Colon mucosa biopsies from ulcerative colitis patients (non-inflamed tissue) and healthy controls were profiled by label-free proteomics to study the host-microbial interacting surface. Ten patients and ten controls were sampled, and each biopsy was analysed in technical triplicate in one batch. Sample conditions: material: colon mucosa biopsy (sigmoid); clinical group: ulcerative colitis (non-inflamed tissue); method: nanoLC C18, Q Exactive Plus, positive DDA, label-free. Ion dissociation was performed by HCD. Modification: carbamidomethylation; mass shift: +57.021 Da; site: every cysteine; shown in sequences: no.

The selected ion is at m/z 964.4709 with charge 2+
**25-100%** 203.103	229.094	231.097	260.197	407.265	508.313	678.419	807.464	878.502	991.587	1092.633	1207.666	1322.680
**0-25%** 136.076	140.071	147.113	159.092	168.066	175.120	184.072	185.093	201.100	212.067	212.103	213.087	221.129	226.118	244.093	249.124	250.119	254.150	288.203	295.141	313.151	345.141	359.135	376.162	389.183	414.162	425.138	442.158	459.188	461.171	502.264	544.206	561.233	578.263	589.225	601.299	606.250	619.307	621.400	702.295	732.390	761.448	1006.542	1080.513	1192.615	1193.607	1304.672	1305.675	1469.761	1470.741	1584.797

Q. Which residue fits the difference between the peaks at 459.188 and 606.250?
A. gap=147.062; residue=phenylalanine (F); residue mass=147.068

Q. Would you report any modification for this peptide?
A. No.

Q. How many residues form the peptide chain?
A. Residue count: 17.

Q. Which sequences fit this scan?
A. TENNFDDTIAEGITFIK [99%]

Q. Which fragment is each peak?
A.
147.113: y1
201.100: internal NN-CO
203.103: a2
213.087: b2-H2O
221.129: internal TF-CO
229.094: internal NN
231.097: b2
244.093: internal EN
249.124: internal TF
260.197: y2
345.141: b3
376.162: internal NNF
407.265: y3
442.158: b4-NH3
459.188: b4
508.313: y4
589.225: b5-NH3
606.250: b5
621.400: y5
678.419: y6
807.464: y7
878.502: y8
991.587: y9
1092.633: y10
1207.666: y11
1304.672: y12-H2O
1305.675: y12-NH3
1322.680: y12
1469.761: y13

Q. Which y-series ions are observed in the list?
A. y1, y2, y3, y4, y5, y6, y7, y8, y9, y10, y11, y12 and y13.